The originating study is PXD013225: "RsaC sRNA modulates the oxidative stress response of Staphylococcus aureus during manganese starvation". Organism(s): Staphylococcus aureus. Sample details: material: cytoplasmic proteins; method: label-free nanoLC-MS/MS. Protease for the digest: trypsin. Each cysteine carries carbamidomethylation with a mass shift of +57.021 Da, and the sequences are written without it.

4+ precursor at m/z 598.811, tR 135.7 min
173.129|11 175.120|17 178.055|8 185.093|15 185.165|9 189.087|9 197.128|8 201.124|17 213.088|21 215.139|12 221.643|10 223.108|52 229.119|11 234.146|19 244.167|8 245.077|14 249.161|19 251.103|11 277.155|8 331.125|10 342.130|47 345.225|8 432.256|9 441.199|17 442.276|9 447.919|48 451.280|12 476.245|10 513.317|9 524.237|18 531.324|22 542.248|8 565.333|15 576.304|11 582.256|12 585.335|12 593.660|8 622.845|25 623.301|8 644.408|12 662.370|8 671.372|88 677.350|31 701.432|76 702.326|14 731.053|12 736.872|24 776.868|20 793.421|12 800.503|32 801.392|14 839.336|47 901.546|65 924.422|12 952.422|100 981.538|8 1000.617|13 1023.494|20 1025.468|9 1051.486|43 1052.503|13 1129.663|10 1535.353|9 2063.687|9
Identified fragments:
175.120  y1 +R
432.256  y3 +KE
531.324  y4 +V
644.408  y5 +I
701.432  y6 +G
800.503  y7 +V
901.546  y8 +T
451.280  y8++
1000.617  y9 +V
1129.663  y10 +E
565.333  y10++
622.845  y11++ +D
671.372  y12++ +P
447.919  y12+++
251.103  b2 +SY
839.336  b7
952.422  b8 +L
1051.486  b9 +V
513.317  y4-H2O
442.276  y8-H2O++
662.370  y12-H2O++
223.108  a2
924.422  a8
1023.494  a9
173.129  int VT-CO
185.093  int PD-CO
197.128  int VP
201.124  int VT
213.088  int PD
229.119  int EV
245.077  int DE
342.130  int PDE
441.199  int VPDE
542.248  int PDEVT
Proposed sequence: SYMDRGELVPDEVTVGIVKER, 99%
Modified residues: none
Theoretical neutral mass: 2391.2104 Da
Bond coverage: 14 of 20
Species: Staphylococcus aureus
Measured neutral mass: 2391.215 Da
Stretches of unproven order: S1-Y2, M3-E7, K19-E20